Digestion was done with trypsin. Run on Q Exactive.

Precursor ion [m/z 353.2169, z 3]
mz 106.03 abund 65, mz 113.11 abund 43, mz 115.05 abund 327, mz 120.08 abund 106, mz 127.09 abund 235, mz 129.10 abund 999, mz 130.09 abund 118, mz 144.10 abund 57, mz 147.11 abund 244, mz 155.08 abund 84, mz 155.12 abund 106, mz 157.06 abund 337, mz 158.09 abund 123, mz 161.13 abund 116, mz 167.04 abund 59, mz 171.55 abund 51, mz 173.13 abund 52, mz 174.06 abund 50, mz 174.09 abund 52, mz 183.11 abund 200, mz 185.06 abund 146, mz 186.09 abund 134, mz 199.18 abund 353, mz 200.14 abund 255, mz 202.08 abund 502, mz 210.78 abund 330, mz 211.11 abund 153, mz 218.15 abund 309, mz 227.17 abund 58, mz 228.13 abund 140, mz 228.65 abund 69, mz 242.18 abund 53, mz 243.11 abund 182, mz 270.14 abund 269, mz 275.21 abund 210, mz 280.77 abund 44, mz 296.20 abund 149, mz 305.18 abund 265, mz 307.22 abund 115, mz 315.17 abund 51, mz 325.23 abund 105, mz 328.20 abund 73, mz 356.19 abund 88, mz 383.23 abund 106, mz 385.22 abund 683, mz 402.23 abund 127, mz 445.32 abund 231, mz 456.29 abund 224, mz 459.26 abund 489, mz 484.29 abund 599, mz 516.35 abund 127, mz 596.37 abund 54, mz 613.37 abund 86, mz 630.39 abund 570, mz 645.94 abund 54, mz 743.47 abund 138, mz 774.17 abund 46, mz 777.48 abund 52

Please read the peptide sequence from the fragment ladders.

The precursor at m/z 353.2169, charge 3+, has a neutral mass of 1056.629 Da.

y ladder from the C-terminus, baseline water + proton = 19.018:
y1 147.11: +128.09 = K
y2 275.21: +128.10 = K
y4 445.32: +170.11 = a gap consistent with A + V, or G + L/I
y5 516.35: +71.03 = A
y6 630.39: +114.04 = N
y7 743.47: +113.08 = L/I
Mass difference, last y ion to MH+: 314.17 = a gap consistent with K + W

b-ion series, N-terminus onward, starting at 1.007 (a proton):
b2 202.08: +201.07 = a gap consistent with N + S
b3 315.17: +113.09 = L/I

The steps fix <201.07>LLNA<170.11>KK, where a mass stands for residues that they leave open. L = Leu or Ile.

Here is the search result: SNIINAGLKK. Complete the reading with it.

Gap 201.07 -> SN (201.075)
Gap 170.11 -> GL (170.106)
The whole peptide comes to 1056.629 Da, against 1056.629 measured.

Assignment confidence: 99%
Peaks accounted for: y1-H2O+ at 129.10, y1-NH3+ at 130.09, y1+ at 147.11, a2+ at 174.09, b2-NH3+ at 185.06, b2+ at 202.08, int(NAG) at 243.11, y2+ at 275.21, b3+ at 315.17, int(INAG) at 356.19, y4+ at 445.32, y5+ at 516.35, y6-NH3+ at 613.37, y6+ at 630.39, y7+ at 743.47